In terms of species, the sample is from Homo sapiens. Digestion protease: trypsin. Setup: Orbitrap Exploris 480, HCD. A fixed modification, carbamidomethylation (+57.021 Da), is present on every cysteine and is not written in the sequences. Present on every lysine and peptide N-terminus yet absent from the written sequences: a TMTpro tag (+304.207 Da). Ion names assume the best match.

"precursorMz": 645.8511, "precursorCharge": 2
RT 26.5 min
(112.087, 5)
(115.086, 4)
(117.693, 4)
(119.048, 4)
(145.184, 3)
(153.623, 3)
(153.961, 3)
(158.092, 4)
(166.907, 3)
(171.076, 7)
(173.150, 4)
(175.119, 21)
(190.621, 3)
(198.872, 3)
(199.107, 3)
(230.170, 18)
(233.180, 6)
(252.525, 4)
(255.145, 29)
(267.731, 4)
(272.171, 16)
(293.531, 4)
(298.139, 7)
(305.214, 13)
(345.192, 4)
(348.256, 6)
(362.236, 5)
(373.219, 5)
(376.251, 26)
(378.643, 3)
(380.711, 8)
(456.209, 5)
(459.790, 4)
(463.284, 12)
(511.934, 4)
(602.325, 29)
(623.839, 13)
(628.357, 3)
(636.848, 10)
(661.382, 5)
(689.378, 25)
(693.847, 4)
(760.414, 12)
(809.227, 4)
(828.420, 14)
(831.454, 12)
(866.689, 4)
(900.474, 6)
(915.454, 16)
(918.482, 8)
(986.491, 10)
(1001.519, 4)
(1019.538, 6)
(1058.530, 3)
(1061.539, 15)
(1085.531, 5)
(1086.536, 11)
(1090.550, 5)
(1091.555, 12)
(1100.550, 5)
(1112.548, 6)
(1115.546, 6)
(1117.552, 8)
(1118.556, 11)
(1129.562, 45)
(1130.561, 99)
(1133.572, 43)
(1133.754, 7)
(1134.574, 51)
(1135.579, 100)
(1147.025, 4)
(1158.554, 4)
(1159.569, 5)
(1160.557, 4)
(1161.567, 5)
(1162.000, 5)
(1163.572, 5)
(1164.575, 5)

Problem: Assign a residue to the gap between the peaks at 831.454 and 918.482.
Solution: With a residue mass of 87.032, serine (S) matches the gap of 87.028.

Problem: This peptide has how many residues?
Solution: A total of 10 residues.

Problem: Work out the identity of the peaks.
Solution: 175.119 = y1, 272.171 = y2, 373.219 = y3, 602.325 = y6, 828.420 = y8, 915.454 = y9, 376.251 = b1, 463.284 = b2, 689.378 = b4, 760.414 = b5, 831.454 = b6, 918.482 = b7, 1019.538 = b8, 158.092 = y1-NH3, 255.145 = y2-NH3, 900.474 = b7-H2O, 1001.519 = b8-H2O, 348.256 = a1, 661.382 = a4, 636.848 = precursor-H2O++, 298.139 = internal PEA, 456.209 = internal PEAAS, 112.087 = immonium R-NH3, 305.214 = tag ion

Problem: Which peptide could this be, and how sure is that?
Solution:
  ASPEAASTPR | 99%